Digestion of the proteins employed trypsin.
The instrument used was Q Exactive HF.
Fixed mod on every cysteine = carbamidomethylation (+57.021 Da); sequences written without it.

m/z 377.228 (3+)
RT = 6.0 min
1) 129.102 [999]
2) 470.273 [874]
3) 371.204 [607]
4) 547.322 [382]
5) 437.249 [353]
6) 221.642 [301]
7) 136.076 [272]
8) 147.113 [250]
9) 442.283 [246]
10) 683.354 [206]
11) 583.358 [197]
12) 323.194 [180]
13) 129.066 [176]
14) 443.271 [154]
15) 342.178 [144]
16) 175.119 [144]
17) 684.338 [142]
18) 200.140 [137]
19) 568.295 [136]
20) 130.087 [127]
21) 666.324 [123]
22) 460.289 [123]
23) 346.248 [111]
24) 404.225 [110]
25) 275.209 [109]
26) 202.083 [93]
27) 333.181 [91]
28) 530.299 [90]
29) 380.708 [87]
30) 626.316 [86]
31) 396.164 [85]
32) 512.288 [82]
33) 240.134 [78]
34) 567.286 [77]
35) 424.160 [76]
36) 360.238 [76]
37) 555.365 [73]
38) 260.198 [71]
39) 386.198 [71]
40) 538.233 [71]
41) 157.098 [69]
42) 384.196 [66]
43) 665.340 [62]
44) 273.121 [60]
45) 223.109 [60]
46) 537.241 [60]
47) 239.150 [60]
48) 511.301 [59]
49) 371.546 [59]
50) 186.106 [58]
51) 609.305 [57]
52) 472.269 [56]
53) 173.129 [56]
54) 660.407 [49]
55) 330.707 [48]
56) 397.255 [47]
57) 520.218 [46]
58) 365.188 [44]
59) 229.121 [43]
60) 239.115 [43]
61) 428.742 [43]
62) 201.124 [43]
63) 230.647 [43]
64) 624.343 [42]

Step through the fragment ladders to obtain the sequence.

The precursor m/z of 377.228 at charge 3+ translates to a neutral mass of 1128.662 Da.

y series (read from the C-terminus; start 19.018, water plus a proton):
y1 147.113: +128.095 = K
y2 275.209: +128.096 = K
y3 346.248: +71.039 = A
y4 460.289: +114.041 = N
y5 547.322: +87.033 = S
y6 660.407: +113.085 = L/I
Last y ion to whole peptide (MH+): 469.26 = residues left unassigned

Stepping through the b ions from the N-terminus, beginning from a proton (1.007):
b ion 371.204: +370.197 = residues left unassigned
b ion 470.273: +99.069 = V
b ion 583.358: +113.085 = L/I

These singly charged ions give only part of the sequence: [gap 370.197]VLSNAKK. I and L are not distinguished.

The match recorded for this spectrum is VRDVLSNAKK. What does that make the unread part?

- VRD: calculated 370.196, observed 370.197
Calculated mass 1128.662 Da; observed 1128.662 Da.

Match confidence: firm
What each peak is:
ion	m/z
y1-H2O	129.102
b4	470.273
b3	371.204
y5	547.322
y1	147.113
b5	583.358
y1-NH3	130.087
y4	460.289
y3	346.248
y2	275.209
y5-NH3	530.299
a5	555.365
SNA internal	273.121
b2-NH3	239.150
b3++	186.106
y6	660.407
y6++	330.707
y4++	230.647